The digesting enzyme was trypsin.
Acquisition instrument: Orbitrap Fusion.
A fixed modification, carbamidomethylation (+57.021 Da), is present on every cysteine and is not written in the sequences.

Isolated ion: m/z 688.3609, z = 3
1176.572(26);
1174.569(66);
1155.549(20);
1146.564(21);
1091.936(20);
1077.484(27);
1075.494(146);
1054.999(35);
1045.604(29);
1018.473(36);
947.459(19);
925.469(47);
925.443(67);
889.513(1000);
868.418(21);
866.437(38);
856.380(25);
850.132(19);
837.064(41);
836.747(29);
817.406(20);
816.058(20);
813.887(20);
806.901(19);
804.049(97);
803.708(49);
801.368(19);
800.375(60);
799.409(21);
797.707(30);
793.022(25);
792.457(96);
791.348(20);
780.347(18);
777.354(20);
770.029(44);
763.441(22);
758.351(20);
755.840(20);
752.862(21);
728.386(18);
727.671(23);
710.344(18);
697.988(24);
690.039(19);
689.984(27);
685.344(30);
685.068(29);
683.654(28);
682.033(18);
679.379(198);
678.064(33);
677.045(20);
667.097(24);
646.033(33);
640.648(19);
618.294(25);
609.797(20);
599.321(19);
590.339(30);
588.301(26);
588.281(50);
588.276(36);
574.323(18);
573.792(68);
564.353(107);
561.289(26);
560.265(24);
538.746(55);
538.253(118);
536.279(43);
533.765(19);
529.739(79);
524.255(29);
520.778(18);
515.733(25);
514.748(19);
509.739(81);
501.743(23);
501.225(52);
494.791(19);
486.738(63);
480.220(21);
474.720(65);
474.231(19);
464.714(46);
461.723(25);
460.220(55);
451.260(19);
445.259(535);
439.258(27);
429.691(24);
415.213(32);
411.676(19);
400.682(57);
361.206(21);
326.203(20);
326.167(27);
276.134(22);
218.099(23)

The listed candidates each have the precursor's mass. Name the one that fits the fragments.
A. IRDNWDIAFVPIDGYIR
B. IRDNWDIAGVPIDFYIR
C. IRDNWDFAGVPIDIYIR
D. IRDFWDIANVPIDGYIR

C

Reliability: almost certain, 99%
Explained peaks:
* 889.51 = y7
* 445.26 = y7(2+)
* 679.38 = y5
* 1075.49 = b9
* 538.25 = b9(2+)
* 564.35 = y4
* 792.46 = y6
* 509.74 = b8(2+)
* 529.74 = b9-NH3(2+)
* 1174.57 = b10
* 800.38 = b6
* 400.68 = b6(2+)
* 501.23 = b8-NH3(2+)
* 1018.47 = b8
* 685.34 = b5
* 1045.60 = y9
* 439.26 = int PIDI
* 276.13 = int FAG
* 1146.56 = a10
* 451.26 = y3
* 474.23 = b7(2+)
* 494.79 = y8(2+)
* 806.90 = b14(2+)